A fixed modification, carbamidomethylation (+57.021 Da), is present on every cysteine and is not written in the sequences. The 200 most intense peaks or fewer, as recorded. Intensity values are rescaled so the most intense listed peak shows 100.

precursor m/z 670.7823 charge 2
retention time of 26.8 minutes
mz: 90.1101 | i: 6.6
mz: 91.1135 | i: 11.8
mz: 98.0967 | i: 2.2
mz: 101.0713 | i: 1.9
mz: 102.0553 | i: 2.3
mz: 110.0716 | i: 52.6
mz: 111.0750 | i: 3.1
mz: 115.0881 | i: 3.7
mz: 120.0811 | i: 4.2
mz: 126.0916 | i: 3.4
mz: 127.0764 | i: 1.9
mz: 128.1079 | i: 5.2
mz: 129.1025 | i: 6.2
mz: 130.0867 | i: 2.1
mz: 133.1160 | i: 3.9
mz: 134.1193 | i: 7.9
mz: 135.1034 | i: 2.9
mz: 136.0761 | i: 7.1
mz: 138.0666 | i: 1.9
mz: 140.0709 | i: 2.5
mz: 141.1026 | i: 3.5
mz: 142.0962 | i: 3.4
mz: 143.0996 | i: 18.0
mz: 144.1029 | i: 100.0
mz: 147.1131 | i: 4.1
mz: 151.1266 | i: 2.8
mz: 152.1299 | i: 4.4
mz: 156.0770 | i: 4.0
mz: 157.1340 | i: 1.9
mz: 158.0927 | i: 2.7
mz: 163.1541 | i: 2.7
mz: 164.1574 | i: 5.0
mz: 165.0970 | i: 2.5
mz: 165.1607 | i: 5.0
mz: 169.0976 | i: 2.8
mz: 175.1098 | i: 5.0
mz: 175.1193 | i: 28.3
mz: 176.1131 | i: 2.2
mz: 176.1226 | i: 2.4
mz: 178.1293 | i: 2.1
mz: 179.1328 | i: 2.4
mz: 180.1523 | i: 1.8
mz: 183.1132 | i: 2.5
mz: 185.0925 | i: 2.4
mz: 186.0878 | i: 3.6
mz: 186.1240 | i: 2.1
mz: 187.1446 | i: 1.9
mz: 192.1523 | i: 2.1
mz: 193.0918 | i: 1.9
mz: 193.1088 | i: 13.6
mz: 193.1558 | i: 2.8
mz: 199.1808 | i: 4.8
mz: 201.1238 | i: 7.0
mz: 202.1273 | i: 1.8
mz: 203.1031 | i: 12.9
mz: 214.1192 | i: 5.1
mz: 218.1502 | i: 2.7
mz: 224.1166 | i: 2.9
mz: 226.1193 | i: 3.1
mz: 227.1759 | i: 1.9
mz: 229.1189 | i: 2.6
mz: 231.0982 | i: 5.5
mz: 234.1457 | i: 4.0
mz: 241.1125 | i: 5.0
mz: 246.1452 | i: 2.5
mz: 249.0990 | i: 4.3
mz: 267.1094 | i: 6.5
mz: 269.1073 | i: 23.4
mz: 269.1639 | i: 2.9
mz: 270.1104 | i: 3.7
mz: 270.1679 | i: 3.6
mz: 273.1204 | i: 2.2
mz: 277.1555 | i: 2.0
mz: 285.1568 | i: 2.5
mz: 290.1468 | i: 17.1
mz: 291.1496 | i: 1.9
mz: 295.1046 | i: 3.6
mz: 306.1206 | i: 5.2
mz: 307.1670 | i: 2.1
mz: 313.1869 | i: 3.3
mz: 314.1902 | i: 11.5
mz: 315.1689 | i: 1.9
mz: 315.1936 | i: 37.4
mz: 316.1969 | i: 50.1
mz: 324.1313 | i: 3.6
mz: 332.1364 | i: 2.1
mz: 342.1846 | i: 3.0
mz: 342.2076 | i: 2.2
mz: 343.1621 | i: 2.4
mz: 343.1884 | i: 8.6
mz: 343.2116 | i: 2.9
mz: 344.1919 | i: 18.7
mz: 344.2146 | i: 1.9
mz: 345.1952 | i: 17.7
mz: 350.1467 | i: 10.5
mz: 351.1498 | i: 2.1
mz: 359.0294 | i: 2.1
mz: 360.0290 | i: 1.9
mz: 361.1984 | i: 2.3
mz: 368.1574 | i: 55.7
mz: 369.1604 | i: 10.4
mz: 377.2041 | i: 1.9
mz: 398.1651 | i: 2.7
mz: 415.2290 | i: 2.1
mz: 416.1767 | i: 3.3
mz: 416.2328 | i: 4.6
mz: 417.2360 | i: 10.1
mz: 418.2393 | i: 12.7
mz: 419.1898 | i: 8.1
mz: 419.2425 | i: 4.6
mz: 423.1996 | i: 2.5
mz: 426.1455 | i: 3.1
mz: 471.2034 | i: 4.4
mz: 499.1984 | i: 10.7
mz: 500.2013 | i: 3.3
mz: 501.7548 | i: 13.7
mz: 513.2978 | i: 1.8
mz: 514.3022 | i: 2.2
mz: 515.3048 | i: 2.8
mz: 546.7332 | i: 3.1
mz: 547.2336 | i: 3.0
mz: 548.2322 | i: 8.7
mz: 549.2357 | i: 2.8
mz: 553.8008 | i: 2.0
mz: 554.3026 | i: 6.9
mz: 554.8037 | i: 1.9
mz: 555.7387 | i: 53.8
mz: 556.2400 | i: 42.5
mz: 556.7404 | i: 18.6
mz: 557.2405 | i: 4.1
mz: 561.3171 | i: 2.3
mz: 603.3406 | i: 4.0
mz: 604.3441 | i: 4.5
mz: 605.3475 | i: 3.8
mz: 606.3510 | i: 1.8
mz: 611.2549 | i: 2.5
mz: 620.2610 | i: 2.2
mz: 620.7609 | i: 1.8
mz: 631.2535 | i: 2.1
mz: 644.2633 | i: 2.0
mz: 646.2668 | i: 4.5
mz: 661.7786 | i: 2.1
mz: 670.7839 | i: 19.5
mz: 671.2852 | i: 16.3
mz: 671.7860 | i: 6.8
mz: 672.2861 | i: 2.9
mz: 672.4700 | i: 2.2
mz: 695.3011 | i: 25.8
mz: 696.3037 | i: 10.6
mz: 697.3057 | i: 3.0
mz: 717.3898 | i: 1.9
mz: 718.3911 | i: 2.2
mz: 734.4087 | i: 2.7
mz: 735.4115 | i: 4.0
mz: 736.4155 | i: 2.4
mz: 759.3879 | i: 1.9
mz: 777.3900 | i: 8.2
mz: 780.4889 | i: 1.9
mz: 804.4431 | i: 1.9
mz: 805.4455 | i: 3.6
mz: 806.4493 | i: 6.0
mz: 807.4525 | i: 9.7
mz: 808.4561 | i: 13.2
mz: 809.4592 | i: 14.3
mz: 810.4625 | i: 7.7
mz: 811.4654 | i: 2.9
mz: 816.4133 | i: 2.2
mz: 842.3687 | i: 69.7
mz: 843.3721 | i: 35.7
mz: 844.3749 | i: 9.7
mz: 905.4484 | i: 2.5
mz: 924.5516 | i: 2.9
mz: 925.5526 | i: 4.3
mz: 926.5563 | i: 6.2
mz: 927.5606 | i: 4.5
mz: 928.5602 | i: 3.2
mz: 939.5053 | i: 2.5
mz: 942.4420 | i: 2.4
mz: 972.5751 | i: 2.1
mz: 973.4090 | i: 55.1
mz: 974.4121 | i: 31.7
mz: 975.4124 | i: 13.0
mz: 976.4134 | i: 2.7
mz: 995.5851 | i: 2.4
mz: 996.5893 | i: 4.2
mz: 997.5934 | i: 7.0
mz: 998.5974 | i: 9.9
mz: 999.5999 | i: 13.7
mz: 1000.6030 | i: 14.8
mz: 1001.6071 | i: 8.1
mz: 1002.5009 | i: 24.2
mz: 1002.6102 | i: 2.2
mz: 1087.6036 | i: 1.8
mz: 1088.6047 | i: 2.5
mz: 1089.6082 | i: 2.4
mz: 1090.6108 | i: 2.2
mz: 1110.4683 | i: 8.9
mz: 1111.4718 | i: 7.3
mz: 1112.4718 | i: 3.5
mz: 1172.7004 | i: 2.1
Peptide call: TEHMFFEEDR
Probability: 99%
Elemental formula: C58H81N15O20S; Share of listed intensity explained: 45%; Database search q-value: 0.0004; Order not fixed by the main ion series: none
Fragment annotation: E immonium 102.0553, H immonium 110.0716, H immonium iso1 111.0750, F immonium 120.0811, y1-17 158.0927, y1 175.1193, y1 iso1 176.1226, a2 203.1031, b2 231.0982, y2-17 273.1204, y2 290.1468, y2 iso1 291.1496, b3-18 350.1467, b3-18 iso1 351.1498, b3 368.1574, b3 iso1 369.1604, internal HMF 416.1767, y3 419.1898, a4 471.2034, b4 499.1984, b4 iso1 500.2013, y8-18^2 546.7332, y8-18^2 iso1 547.2336, y4 548.2322, y4 iso1 549.2357, y8^2 555.7387, y8^2 iso1 556.2400, y8^2 iso2 556.7404, y8^2 iso3 557.2405, y9-18^2 611.2549, y9^2 620.2610, y9^2 iso1 620.7609, b5 646.2668, precursor-18^2 661.7786, precursor^2 670.7839, precursor^2 iso1 671.2852, precursor^2 iso2 671.7860, precursor^2 iso3 672.2861, y5 695.3011, y5 iso1 696.3037, y5 iso2 697.3057, y6 842.3687, y6 iso1 843.3721, y6 iso2 844.3749, y7 973.4090, y7 iso1 974.4121, y7 iso2 975.4124, y7 iso3 976.4134, y8 1110.4683, y8 iso1 1111.4718, y8 iso2 1112.4718

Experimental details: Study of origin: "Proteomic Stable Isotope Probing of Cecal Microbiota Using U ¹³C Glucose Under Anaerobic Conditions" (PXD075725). Sample conditions: organism: mouse cecal microbiota; treatment: 100% U-13C glucose labelling; medium: deoxygenated M9 medium with 0.3 g/L sodium thioglycolate; setting: anaerobic incubation. Cleaved with trypsin. Precursors were fragmented using HCD; instrument: Orbitrap Fusion Lumos.